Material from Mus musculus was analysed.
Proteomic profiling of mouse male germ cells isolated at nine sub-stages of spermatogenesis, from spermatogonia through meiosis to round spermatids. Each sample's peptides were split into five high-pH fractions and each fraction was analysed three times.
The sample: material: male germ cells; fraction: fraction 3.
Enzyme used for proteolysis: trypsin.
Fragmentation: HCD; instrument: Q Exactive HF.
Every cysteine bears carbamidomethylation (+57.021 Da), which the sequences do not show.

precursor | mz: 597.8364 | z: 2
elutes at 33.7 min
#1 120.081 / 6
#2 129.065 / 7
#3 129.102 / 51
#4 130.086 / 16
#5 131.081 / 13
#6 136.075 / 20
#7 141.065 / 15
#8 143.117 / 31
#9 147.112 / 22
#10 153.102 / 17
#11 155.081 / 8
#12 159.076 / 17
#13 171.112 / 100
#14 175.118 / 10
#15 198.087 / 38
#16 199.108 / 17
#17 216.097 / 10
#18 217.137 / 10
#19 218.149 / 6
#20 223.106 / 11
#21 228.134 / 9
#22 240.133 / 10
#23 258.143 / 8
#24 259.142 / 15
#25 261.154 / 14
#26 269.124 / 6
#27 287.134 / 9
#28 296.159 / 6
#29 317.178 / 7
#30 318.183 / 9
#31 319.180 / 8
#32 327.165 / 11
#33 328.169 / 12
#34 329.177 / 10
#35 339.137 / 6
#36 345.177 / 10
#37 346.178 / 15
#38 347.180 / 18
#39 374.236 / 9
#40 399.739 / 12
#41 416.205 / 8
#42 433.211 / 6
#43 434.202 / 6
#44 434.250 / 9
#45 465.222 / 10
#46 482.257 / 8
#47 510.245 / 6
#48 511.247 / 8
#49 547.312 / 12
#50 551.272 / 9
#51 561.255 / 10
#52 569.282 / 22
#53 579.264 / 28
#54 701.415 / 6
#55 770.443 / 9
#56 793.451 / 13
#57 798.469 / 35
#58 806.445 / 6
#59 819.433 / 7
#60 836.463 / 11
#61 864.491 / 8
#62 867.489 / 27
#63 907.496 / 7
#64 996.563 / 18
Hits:
  TPPTPPSSIVAK, probability 99%
PTMs: none | Monoisotopic mass: 1193.6656 Da | Explained intensity: 34% | Bond coverage: 7 of 11 | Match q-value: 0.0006 | Taxon: Mus musculus | Order taken from the database: P6-V10
Marked peaks: 129.102 (y1-18); 130.086 (y1-17); 147.112 (y1); 171.112 (a2); 199.108 (b2); 218.149 (y2); 296.159 (b3); 399.739 (y8(2+)); 482.257 (int. PPSSI); 547.312 (y11(2+)); 701.415 (y7); 798.469 (y8); 996.563 (y10)